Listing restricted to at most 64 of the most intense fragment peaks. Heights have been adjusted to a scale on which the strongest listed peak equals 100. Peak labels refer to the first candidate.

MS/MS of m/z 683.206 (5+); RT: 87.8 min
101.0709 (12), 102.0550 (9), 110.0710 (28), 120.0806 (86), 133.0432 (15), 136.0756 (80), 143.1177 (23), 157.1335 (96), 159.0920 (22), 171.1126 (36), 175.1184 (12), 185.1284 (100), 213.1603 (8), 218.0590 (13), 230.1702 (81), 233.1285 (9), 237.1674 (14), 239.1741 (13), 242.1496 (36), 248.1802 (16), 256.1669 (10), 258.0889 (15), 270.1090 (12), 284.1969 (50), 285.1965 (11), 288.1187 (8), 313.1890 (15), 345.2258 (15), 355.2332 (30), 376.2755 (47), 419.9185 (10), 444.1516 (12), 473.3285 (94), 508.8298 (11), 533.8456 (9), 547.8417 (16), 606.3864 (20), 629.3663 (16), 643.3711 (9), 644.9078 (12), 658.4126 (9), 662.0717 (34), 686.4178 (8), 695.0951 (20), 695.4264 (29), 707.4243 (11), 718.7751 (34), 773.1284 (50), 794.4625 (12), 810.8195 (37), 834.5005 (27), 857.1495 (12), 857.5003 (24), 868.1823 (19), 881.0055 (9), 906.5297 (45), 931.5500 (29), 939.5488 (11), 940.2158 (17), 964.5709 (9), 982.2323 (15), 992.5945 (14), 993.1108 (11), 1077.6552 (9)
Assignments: y1 +K(+229.16) at 376.2755, y3 +MV at 606.3864, y5 +LD at 834.5005, y6 +P at 931.5500, y7^2 +K(+229.16) at 644.9078, y12^2 at 992.5945, y12^3 at 662.0717, y13^3 +V at 695.0951, y14^2 +A at 1077.6552, y14^3 at 718.7751, y15^3 +Y at 773.1284, y16^3 +L at 810.8195, y18^3 +TA at 868.1823, y19^3 +D at 906.5297, y20^3 +V at 939.5488, y22^3 +GA at 982.2323, b2 +AL at 185.1284, b3 +V at 284.1969, b4 +A at 355.2332, a2 at 157.1335, int. VA-CO at 143.1177, int. VA at 171.1126, int. LV at 213.1603, int. ALG at 242.1496, int. DTA-H2O at 270.1090, int. DTA at 288.1187, int. ALGA at 313.1890, immonium H at 110.0710, immonium Y at 136.0756, cleaved tag at 230.1702, y13^3 13C at 695.4264
Likeliest peptide: ALVALGAVDTALYAVGGK(+229.16)SHK(+229.16)PLDMVK(+229.16) [very strong, 99%]
Modifications: a TMT 6/10/11-plex tag on K18, a TMT 6/10/11-plex tag on K21 and a TMT 6/10/11-plex tag on K27
Calculated mass: 3410.9932 Da
Intensity explained: 65%
Bonds covered: 17 of 26
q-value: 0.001
Observed mass: 3410.994 Da
Residues whose order the peaks leave open: A1-L2, G6-A7, T10-A11, G16-H20, L23-D24, M25-V26

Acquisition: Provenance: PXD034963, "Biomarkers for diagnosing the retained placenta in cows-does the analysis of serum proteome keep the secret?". Sampled organism(s): Bos taurus. Sample conditions: material: serum; time: 12-24 h after calving; mixed groups: retained placenta and physiologic puerperium samples plus pooled internal standard. The proteins had been digested by trypsin. Acquired on Q Exactive.